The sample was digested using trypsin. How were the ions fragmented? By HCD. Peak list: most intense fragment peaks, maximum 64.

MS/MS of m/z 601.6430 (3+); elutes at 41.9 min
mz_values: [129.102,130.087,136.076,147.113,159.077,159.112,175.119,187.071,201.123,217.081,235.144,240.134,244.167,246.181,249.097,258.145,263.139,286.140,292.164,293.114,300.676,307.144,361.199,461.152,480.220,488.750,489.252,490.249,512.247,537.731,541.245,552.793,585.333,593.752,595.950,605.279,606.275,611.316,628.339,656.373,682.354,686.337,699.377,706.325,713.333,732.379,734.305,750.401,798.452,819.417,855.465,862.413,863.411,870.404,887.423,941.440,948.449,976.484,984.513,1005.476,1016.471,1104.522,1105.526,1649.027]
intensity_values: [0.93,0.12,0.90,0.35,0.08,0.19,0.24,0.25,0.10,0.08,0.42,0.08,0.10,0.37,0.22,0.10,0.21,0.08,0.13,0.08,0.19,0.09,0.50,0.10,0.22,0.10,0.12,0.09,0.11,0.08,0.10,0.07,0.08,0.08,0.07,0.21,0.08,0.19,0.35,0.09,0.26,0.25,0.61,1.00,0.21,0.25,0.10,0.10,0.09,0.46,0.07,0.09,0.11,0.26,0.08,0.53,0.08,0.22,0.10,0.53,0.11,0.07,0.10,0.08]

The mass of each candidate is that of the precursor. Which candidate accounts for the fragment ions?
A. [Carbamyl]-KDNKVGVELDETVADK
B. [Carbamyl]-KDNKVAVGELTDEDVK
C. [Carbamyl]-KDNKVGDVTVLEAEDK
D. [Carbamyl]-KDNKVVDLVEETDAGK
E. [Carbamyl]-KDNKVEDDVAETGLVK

Best fit: B
Ion types: b and y; matched: 3 for A, 13 for B, 2 for C, 2 for D and 3 for E.

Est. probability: 0.99
Ions assigned: 129.102 (y1-H2O+) | 130.087 (y1-NH3+) | 147.113 (y1+) | 246.181 (y2+) | 286.140 (int VGE) | 461.152 (int TDED) | 490.249 (y4+) | 512.247 (b4-NH3+) | 605.279 (y5+) | 611.316 (b5-NH3+) | 628.339 (b5+) | 682.354 (b6-NH3+) | 699.377 (b6+) | 706.325 (y6+) | 798.452 (b7+) | 819.417 (y7+) | 855.465 (b8+) | 948.449 (y8+) | 984.513 (b9+) | 1005.476 (y9+)